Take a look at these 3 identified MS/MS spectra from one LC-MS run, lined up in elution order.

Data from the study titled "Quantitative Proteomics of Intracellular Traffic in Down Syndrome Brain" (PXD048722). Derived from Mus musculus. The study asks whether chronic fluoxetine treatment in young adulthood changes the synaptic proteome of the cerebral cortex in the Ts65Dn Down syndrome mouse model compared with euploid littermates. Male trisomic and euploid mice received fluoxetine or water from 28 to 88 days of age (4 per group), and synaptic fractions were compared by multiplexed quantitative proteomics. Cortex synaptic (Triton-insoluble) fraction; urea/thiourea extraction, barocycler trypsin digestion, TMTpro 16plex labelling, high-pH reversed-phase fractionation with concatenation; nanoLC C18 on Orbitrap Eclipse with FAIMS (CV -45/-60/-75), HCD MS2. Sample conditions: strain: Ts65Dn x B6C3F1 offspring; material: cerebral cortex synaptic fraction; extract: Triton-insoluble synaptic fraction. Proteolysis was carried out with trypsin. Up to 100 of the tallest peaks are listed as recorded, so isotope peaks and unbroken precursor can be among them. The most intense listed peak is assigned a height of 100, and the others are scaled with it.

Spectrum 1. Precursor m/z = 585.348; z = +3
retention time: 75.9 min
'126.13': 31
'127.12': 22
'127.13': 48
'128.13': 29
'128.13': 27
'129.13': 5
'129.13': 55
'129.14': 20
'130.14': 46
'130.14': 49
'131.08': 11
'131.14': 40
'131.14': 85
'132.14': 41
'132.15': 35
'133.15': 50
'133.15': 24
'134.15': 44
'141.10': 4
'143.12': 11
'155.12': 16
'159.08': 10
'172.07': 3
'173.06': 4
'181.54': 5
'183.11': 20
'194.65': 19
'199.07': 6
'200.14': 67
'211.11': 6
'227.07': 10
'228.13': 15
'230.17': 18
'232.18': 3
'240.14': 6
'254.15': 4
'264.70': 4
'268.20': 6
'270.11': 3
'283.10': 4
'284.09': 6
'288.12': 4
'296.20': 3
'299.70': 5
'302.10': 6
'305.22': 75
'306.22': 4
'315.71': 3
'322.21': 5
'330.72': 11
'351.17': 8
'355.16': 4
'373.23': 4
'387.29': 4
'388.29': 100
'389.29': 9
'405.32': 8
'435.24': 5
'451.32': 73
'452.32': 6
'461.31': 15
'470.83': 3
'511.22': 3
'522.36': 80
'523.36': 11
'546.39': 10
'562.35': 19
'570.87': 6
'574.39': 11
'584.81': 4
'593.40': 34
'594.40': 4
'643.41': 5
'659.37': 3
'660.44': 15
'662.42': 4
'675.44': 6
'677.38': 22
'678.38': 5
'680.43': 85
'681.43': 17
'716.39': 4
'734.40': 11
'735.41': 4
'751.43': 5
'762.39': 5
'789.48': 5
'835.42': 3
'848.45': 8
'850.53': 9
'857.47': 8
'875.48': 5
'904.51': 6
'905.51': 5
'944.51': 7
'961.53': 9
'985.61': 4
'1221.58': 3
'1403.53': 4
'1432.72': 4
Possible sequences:
  NLK[+304.2071]EDGISAAK[+304.2071] (prob. 0.99)
Calculated monoisotopic mass: 1753.0231 Da; Source protein: Guanine nucleotide-binding protein G(o) subunit alpha (Gnao1, P18872); Stretches of unproven order: N1-L2
Peak identities:
451.32  y1+
522.36  y2+
593.40  y3+
680.43  y4+
850.53  y6+
228.13  b2+
660.44  b3+
330.72  b3++
789.48  b4+
904.51  b5+
961.53  b6+
662.42  y4-H2O+
211.11  b2-NH3+
643.41  b3-NH3+
322.21  b3-NH3++
944.51  b6-NH3+
200.14  a2+
131.08  int SA-CO
159.08  int SA
173.06  int DG
284.09  int EDG-H2O
302.10  int EDG
546.39  int LK[+304.2071]
562.35  int K[+304.2071]E
659.37  int K[+304.2071]ED-H2O
675.44  int LK[+304.2071]E
677.38  int K[+304.2071]ED
734.40  int K[+304.2071]EDG
305.22  whole tag
126.13  reporter
127.12  reporter
127.13  reporter
128.13  reporter
128.13  reporter
129.13  reporter
129.13  reporter
129.14  reporter
130.14  reporter
130.14  reporter
131.14  reporter
131.14  reporter
132.14  reporter
132.15  reporter
133.15  reporter
133.15  reporter
134.15  reporter
306.22  whole tag iso1
452.32  y1+ iso1
523.36  y2+ iso1
594.40  y3+ iso1
678.38  int K[+304.2071]ED iso1
681.43  y4+ iso1
735.41  int K[+304.2071]EDG iso1
905.51  b5+ iso1

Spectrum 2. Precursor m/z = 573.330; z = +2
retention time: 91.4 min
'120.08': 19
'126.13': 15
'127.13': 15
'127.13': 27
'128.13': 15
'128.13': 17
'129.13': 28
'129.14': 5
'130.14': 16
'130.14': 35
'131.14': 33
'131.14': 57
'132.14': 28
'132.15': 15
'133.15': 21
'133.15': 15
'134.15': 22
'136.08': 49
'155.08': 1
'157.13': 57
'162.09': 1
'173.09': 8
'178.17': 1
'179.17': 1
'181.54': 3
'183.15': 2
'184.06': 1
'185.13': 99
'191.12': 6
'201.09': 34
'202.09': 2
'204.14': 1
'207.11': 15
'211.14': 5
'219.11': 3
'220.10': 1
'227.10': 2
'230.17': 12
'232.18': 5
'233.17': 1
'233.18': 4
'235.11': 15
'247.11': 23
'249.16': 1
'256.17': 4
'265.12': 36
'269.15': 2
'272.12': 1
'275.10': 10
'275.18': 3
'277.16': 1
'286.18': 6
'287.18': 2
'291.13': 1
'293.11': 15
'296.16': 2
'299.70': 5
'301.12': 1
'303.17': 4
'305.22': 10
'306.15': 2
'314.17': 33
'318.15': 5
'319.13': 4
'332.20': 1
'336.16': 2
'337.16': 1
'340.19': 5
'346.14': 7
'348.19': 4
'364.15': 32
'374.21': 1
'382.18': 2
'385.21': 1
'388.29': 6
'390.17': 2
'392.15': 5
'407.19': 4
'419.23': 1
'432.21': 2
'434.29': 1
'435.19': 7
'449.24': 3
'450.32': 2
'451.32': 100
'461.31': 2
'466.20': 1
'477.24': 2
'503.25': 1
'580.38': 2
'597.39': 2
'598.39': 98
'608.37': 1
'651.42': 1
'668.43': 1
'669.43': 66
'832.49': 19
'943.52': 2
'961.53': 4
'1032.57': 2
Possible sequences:
  IAEYAFK[+304.2071] (prob. 0.99)
Calculated monoisotopic mass: 1144.6453 Da; Source protein: Isocitrate dehydrogenase [NAD] subunit gamma 1, mitochondrial (Idh3g, P70404); Stretches of unproven order: none
Peak identities:
451.32  y1+
598.39  y2+
669.43  y3+
832.49  y4+
961.53  y5+
1032.57  y6+
185.13  b2+
314.17  b3+
477.24  b4+
434.29  y1-NH3+
580.38  y2-H2O+
651.42  y3-H2O+
943.52  y5-H2O+
296.16  b3-H2O+
157.13  a2+
286.18  a3+
449.24  a4+
173.09  int AE-CO
191.12  int AF-CO
201.09  int AE
207.11  int YA-CO
219.11  int AF
235.11  int YA
265.12  int EY-CO
275.10  int EY-H2O
293.11  int EY
346.14  int AEY-H2O
364.15  int AEY
382.18  int YAF
435.19  int AEYA
120.08  immonium F
136.08  immonium Y
305.22  whole tag
126.13  reporter
127.13  reporter
127.13  reporter
128.13  reporter
128.13  reporter
129.13  reporter
129.14  reporter
130.14  reporter
130.14  reporter
131.14  reporter
131.14  reporter
132.14  reporter
132.15  reporter
133.15  reporter
133.15  reporter
134.15  reporter

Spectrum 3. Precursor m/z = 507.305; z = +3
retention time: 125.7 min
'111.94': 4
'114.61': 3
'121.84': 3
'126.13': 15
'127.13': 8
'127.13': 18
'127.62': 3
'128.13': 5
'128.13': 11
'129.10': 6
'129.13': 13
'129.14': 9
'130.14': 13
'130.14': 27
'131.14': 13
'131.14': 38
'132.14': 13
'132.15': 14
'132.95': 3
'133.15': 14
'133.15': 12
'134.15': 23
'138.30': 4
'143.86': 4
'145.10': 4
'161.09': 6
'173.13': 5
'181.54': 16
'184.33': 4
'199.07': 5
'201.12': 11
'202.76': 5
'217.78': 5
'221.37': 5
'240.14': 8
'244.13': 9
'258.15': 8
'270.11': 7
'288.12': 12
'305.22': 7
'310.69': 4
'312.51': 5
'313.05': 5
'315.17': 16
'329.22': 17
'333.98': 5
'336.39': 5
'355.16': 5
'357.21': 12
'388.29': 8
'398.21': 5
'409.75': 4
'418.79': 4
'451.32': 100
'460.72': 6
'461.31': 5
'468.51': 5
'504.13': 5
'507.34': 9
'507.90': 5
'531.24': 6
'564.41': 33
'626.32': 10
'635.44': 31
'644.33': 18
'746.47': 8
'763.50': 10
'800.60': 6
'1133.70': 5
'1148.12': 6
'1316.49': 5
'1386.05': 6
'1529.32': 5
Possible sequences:
  ISGVATDIQALK[+304.2071] (prob. 0.99)
Calculated monoisotopic mass: 1518.8942 Da; Source protein: Active breakpoint cluster region-related protein (Abr, Q5SSL4); Stretches of unproven order: I1-S2, A5-D7
Peak identities:
451.32  y1+
564.41  y2+
635.44  y3+
763.50  y4+
201.12  b2+
258.15  b3+
357.21  b4+
644.33  b7+
746.47  y4-NH3+
240.14  b3-H2O+
626.32  b7-H2O+
173.13  a2+
329.22  a4+
244.13  int SGV
270.11  int ATD-H2O
288.12  int ATD
315.17  int SGVA
305.22  whole tag
126.13  reporter
127.13  reporter
127.13  reporter
128.13  reporter
128.13  reporter
129.13  reporter
129.14  reporter
130.14  reporter
130.14  reporter
131.14  reporter
131.14  reporter
132.14  reporter
132.15  reporter
133.15  reporter
133.15  reporter
134.15  reporter